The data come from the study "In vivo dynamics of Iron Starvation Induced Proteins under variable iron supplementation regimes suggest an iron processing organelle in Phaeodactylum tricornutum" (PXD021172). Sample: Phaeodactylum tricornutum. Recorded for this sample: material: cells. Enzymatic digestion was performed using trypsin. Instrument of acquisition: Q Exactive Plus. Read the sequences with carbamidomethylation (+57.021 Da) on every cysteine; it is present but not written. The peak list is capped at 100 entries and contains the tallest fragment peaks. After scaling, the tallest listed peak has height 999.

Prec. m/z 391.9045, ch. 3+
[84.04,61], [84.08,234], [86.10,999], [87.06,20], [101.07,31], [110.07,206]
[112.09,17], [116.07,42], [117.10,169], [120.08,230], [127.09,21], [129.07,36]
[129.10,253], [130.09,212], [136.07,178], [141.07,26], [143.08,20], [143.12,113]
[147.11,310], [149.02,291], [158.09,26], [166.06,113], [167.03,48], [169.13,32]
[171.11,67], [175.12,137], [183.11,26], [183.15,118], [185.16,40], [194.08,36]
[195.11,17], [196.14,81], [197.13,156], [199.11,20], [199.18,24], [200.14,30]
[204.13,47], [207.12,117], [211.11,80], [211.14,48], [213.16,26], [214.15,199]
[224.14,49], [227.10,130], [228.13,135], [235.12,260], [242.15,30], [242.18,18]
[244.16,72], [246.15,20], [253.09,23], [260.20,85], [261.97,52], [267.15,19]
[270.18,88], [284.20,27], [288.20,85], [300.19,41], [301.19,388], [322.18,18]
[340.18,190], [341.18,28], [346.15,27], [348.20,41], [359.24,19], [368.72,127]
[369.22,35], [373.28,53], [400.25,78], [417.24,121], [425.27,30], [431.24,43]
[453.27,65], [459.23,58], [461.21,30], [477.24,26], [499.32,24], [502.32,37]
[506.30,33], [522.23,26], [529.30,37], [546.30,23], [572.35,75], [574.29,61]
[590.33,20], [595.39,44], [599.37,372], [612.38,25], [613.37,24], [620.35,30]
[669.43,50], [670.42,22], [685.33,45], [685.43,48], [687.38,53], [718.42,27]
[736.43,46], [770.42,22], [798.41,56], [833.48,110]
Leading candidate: VQLPHPEIIK
ID confidence: 99%
Error: -0.1 ppm; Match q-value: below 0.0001; Neutral mass: 1172.692 Da; Order not fixed by the main ion series: V1-Q2
Interpreted peaks: imm E-H2O = 84.04; imm K-NH3 = 84.08; imm L/I = 86.10; imm Q = 101.07; imm H = 110.07; y1-H2O = 129.10; y1-NH3 = 130.09; y1 = 147.11; a2 = 200.14; b2-NH3 = 211.11; b2 = 228.13; y2-H2O = 242.18; y2 = 260.20; y5 2+ = 300.19; int. PEI = 340.18; int. LPH = 348.20; y6 2+ = 368.72; y3 = 373.28; y7 2+ = 417.24; int. PEII = 453.27; int. PHPE = 461.21; int. HPEI = 477.24; y4 = 502.32; y9-NH3 2+ = 529.30; int. PHPEI = 574.29; y5 = 599.37; int. PHPEII = 687.38; y6-H2O = 718.42; y6 = 736.43; y7 = 833.48
Likely co-fragmented peptide: LGLVVPGK (2+), giving b2 = 171.11; y2 = 204.13; b3 = 284.20; y3 = 301.19; y4 = 400.25; y5 = 499.32; y7 = 669.43